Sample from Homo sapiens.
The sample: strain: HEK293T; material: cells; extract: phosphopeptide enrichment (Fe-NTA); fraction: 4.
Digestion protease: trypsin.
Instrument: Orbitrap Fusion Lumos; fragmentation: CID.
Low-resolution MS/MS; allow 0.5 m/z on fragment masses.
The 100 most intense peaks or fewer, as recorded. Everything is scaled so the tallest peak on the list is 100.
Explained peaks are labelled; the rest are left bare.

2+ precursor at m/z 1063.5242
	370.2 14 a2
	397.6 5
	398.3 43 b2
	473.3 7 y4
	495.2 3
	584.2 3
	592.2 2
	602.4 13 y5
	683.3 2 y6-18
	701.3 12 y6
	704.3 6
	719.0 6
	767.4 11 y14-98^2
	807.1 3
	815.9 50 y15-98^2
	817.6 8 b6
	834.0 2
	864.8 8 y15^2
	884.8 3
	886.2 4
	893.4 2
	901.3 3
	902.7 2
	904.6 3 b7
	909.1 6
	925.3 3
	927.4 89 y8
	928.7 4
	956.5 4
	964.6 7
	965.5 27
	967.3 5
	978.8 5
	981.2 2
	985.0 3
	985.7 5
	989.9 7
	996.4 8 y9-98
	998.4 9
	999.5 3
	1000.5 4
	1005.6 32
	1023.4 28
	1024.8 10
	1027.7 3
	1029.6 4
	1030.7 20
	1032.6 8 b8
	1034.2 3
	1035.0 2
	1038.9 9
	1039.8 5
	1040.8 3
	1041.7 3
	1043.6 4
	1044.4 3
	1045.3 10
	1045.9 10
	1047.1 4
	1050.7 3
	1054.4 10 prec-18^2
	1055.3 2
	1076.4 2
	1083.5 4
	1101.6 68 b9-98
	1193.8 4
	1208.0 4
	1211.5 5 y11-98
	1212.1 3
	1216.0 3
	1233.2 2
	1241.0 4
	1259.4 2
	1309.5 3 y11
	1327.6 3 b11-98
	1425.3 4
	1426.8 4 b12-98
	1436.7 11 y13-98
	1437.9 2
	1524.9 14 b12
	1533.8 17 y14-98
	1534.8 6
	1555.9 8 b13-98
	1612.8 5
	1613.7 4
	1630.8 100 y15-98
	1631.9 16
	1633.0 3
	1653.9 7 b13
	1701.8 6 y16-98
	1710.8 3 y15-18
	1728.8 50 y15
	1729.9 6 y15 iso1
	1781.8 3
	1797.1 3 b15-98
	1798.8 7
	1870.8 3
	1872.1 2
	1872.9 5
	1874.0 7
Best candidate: [+229.1629]-PAPPPQSQS[+79.9663]PEVEQLGR, probability 0.99
PTMs: a TMT 6/10/11-plex tag on the N-terminus and phosphorylation on S9 | Monoisotopic mass: 2125.0408 Da | Error: -3.3 ppm | Intensity explained: 60% | Bonds covered: 8 of 16 | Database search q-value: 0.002 | Protein: Nuclear pore complex protein Nup98-Nup96 (NUP98, P52948) | Protein positions: 926-942 | Species: Homo sapiens